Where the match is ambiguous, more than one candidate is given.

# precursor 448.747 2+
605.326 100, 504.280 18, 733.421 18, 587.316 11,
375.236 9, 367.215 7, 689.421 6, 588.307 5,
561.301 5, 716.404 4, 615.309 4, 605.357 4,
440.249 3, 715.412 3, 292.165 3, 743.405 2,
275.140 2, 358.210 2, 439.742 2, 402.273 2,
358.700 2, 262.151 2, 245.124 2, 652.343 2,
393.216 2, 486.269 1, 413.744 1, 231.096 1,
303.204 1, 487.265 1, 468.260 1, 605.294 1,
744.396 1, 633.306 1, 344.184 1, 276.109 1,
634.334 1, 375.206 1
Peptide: YKTELSR
Reliability: confident, 99%
Intensity explained: 84%
Bonds covered: 5 of 6
Neutral mass: 895.479 Da
Order taken from the database: S6-R7
Fragment assignments:
605.326 100 <y5>, 504.280 18 <y4>, 733.421 18 <y6>, 587.316 11 <y5-H2O>,
375.236 9 <y3>, 367.215 7 <y6^2+>, 689.421 6 <unassigned>, 588.307 5 <y5-NH3>,
561.301 5 <unassigned>, 716.404 4 <y6-NH3>, 615.309 4 <unassigned>, 605.357 4 <unassigned>,
440.249 3 <unassigned>, 715.412 3 <y6-H2O>, 292.165 3 <b2>, 743.405 2 <unassigned>,
275.140 2 <b2-NH3>, 358.210 2 <y3-NH3>, 439.742 2 <p-H2O^2+>, 402.273 2 <unassigned>,
358.700 2 <y6-NH3^2+>, 262.151 2 <y2>, 245.124 2 <y2-NH3>, 652.343 2 <unassigned>,
393.216 2 <b3>, 486.269 1 <y4-H2O>, 413.744 1 <unassigned>, 231.096 1 <internal TE>,
303.204 1 <unassigned>, 487.265 1 <unassigned>, 468.260 1 <unassigned>, 605.294 1 <unassigned>,
744.396 1 <unassigned>, 633.306 1 <unassigned>, 344.184 1 <internal TEL>, 276.109 1 <unassigned>,
634.334 1 <unassigned>, 375.206 1 <b3-H2O>
Likely interfering peptide: AHSSIVGVK [z=2] - y3 = 303.204; y4 = 402.273; b7 = 652.343; y7 = 689.421

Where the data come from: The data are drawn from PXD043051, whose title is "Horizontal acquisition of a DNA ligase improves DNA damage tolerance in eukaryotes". Biological source: Adineta vaga. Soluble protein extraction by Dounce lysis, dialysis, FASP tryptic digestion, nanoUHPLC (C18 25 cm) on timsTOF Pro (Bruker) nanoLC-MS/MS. Recorded for this sample: material: whole animal soluble protein extract. Enzymatic digestion was performed using trypsin. The experiment used timsTOF Pro as its mass spectrometer.